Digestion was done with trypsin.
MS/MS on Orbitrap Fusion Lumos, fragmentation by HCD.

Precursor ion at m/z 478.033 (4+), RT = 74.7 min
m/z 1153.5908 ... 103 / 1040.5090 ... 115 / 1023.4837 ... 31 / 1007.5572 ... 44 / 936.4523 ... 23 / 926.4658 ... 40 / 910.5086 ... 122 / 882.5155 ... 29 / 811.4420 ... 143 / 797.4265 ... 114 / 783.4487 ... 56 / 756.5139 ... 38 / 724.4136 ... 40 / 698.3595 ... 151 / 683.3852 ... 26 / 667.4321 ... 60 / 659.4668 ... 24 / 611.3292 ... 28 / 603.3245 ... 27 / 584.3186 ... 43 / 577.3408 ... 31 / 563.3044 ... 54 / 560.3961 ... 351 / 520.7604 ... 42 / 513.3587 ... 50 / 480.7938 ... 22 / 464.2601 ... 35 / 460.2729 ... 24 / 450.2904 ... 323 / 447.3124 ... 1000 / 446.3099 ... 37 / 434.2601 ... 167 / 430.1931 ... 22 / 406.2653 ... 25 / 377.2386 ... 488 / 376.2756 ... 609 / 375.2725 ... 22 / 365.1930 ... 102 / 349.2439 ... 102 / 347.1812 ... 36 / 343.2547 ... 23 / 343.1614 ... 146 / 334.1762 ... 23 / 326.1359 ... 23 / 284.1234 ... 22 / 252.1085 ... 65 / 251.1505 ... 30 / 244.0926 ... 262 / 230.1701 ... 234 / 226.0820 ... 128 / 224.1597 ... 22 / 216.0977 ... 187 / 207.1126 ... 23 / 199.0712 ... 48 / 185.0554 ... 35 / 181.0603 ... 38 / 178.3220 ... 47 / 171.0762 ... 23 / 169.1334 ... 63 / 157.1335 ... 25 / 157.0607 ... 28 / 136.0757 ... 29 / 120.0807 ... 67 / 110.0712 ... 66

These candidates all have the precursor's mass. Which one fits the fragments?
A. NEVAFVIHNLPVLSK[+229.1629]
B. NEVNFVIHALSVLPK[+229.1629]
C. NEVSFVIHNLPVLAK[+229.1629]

The answer is C, NEVSFVIHNLPVLAK[+229.1629]. Looking at matched b and y ions, we get 4 for A, 3 for B and 13 for C.

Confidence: confident, 99%
Annotated peaks: H immonium = 110.0712 | F immonium = 120.0807 | a(2) = 216.0977 | y(2)^2 = 224.1597 | b(2)-H2O = 226.0820 | intact tag = 230.1701 | b(2) = 244.0926 | int(IH) = 251.1505 | int(HN) = 252.1085 | b(3)-NH3 = 326.1359 | int(VSF) = 334.1762 | b(3) = 343.1614 | int(IHN) = 365.1930 | y(1) = 376.2756 | b(4) = 430.1931 | y(2) = 447.3124 | int(VIHN) = 464.2601 | b(9)^2 = 520.7604 | y(3) = 560.3961 | y(4) = 659.4668 | y(5) = 756.5139 | b(8) = 926.4658 | b(9)-NH3 = 1023.4837 | b(9) = 1040.5090 | b(10) = 1153.5908